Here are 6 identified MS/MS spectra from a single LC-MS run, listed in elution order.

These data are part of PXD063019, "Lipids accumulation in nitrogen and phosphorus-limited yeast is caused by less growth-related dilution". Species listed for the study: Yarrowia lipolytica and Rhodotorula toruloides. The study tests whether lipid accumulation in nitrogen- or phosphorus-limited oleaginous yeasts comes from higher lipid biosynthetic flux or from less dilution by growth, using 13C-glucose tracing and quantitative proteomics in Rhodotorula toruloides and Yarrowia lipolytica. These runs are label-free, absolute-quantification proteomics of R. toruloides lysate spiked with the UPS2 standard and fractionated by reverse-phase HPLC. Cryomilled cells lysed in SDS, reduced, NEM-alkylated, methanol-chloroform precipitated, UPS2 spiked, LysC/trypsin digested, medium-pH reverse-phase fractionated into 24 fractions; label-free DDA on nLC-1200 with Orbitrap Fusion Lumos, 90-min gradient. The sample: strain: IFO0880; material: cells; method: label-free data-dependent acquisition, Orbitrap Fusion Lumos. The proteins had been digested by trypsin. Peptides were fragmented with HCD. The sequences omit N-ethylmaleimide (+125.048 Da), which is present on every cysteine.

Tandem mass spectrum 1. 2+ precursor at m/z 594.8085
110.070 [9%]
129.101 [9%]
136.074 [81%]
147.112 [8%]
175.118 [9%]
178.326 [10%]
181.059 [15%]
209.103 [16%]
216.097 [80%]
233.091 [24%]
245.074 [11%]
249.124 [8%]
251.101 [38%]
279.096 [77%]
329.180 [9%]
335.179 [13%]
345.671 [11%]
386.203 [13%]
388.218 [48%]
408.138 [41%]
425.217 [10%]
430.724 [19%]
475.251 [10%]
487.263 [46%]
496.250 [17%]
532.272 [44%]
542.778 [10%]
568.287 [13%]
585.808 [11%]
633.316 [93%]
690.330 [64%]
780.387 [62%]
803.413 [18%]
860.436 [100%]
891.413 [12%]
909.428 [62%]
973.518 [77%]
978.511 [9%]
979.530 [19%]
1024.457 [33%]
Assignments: y1 +R at 175.118 | y3 +YS at 425.217 | y4 +A at 496.250 | y5 +H at 633.316 | y6 +G at 690.330 | y6++ at 345.671 | y7 +L at 803.413 | y8 +G at 860.436 | y8++ at 430.724 | y9 +L at 973.518 | y9++ at 487.263 | b2 +SQ at 216.097 | b3 +L at 329.180 | b4 +G at 386.203 | y10-NH3++ at 542.778 | precursor-H2O++ at 585.808 | HA internal at 209.103 | YS-H2O internal at 233.091 | YS internal at 251.101 | imm(H) at 110.070 | imm(Y) at 136.074
Leading candidate: SQLGLGHAYSR
Match confidence: 0.99
Not ruled out: none
Modifications: none
Monoisotopic mass: 1187.6047 Da
Precursor error: -1.9 ppm
Cleavages seen: 8 of 10

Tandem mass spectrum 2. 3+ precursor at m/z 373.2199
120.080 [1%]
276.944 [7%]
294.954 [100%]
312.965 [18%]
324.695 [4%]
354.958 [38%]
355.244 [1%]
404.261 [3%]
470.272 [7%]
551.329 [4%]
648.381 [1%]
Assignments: y3 +TRK at 404.261 | y4 +F at 551.329 | y5 +P at 648.381 | y5++ at 324.695 | b3 +RVV at 355.244 | b4 +D at 470.272 | b2-NH3++ at 120.080
Leading candidate: RVVDPFTRK
Match confidence: 0.90
Not ruled out: none
Modifications: none
Monoisotopic mass: 1116.6404 Da
Precursor error: -2.2 ppm
Cleavages seen: 4 of 8

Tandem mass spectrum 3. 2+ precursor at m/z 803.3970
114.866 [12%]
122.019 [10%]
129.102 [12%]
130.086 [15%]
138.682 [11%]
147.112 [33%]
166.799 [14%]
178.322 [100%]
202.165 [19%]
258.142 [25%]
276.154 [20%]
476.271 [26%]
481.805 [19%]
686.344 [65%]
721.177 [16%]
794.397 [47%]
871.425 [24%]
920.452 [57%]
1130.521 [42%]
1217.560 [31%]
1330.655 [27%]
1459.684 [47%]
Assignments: y1 +K at 147.112 | y2 +E at 276.154 | y4 +SL at 476.271 | y8 at 920.452 | b6 at 686.344 | b8 +GQ at 871.425 | b10 +MQ at 1130.521 | b11 +S at 1217.560 | b12 +L at 1330.655 | b13 +E at 1459.684 | y1-H2O at 129.102 | y1-NH3 at 130.086 | y2-H2O at 258.142 | precursor-H2O++ at 794.397
Leading candidate: ATIERDGQMQSLEK
Match confidence: 0.90
Not ruled out: none
Modifications: none
Monoisotopic mass: 1604.7828 Da
Precursor error: -2.1 ppm
Cleavages seen: 6 of 13

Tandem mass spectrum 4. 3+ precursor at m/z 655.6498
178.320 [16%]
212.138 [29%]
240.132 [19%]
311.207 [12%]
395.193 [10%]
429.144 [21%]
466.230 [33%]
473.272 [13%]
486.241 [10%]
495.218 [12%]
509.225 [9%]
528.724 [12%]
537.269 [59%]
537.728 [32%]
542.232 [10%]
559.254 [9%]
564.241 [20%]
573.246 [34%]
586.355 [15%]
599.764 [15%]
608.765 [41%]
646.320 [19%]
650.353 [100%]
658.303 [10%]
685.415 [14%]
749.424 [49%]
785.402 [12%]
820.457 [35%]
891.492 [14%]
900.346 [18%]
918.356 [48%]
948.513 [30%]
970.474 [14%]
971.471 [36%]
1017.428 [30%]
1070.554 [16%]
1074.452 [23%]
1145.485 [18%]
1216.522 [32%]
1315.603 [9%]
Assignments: y3 +M(ox)TK at 395.193 | y4 +A at 466.230 | y5 +A at 537.269 | y6 +I at 650.353 | y7 +V at 749.424 | y8 +A at 820.457 | y9 +A at 891.492 | y10 +G at 948.513 | b9 at 918.356 | b10 +V at 1017.428 | b11 +G at 1074.452 | b11++ at 537.728 | b12 +A at 1145.485 | b12++ at 573.246 | b13 +A at 1216.522 | b13++ at 608.765 | b14 +V at 1315.603 | b14++ at 658.303 | y5-CH4SO at 473.272 | y6-CH4SO at 586.355 | b9-H2O at 900.346 | b11-H2O++ at 528.724 | b12-H2O++ at 564.241 | b13-H2O++ at 599.764
Leading candidate: TYHAEDGSGVGAAVIAAM(ox)TK
Match confidence: 0.90
Not ruled out: none
Modifications: oxidation on M18
Monoisotopic mass: 1963.9309 Da
Precursor error: -1.7 ppm
Cleavages seen: 9 of 19

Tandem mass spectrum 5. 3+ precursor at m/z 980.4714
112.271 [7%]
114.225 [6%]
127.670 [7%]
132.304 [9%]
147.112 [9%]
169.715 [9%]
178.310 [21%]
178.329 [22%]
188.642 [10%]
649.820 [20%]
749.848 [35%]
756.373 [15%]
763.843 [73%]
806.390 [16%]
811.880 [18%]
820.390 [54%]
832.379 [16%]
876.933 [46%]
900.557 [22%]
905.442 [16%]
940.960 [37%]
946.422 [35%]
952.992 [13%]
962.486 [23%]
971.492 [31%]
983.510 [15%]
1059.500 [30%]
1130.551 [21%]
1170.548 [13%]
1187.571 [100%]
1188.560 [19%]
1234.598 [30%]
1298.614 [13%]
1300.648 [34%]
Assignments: y1 +K at 147.112 | y8 at 832.379 | y9 +N at 946.422 | y10 +I at 1059.500 | y11 +A at 1130.551 | y12 +G at 1187.571 | y13 +I at 1300.648 | b6 at 756.373 | b8 +NI at 983.510 | b11 +SNN at 1298.614 | b11++ at 649.820 | b12++ +C at 763.843 | b13++ +L at 820.390 | b14++ +I at 876.933 | b15++ +G at 905.442 | b16++ +A at 940.960 | y12-NH3 at 1170.548 | b13-NH3++ at 811.880
Leading candidate: YRGHLENISNNCLIGAINEANGEANK
Match confidence: 0.90
Not ruled out: none
Modifications: only the fixed ones
Monoisotopic mass: 2938.3992 Da
Precursor error: -2.3 ppm
Cleavages seen: 11 of 25

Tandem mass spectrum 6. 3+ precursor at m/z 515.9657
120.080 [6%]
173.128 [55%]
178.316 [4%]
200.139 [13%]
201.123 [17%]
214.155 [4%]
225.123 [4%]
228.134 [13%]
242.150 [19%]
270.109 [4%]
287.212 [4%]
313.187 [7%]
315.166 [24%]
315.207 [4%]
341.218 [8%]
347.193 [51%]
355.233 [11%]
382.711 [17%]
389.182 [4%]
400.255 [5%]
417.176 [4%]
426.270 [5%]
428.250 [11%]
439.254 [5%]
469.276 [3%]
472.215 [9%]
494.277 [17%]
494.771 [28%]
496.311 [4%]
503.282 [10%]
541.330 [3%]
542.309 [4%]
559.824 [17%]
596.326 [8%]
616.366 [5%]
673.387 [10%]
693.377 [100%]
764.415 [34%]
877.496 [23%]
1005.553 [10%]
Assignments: y6 at 596.326 | y7 +P at 693.377 | y7++ at 347.193 | y8 +A at 764.415 | y8++ at 382.711 | y9 +L at 877.496 | y9++ at 439.254 | y10 +Q at 1005.553 | y10++ at 503.282 | y11++ +L at 559.824 | y12++ +L at 616.366 | y13++ +N at 673.387 | b2 +SL at 201.123 | b3 +N at 315.166 | b4 +L at 428.250 | b5 +L at 541.330 | y10-NH3++ at 494.771 | a2 at 173.128 | a4 at 400.255 | LN-CO internal at 200.139 | LQ-CO internal at 214.155 | LN internal at 228.134 | LQ internal at 242.150 | QLA internal at 313.187 | LNL internal at 341.218 | LLQ internal at 355.233 | LQLA internal at 426.270 | NLLQ internal at 469.276
Leading candidate: SLNLLQLAPGGHLGR
Match confidence: 0.99
Not ruled out: none
Modifications: none
Monoisotopic mass: 1544.8787 Da
Precursor error: -2.2 ppm
Cleavages seen: 8 of 14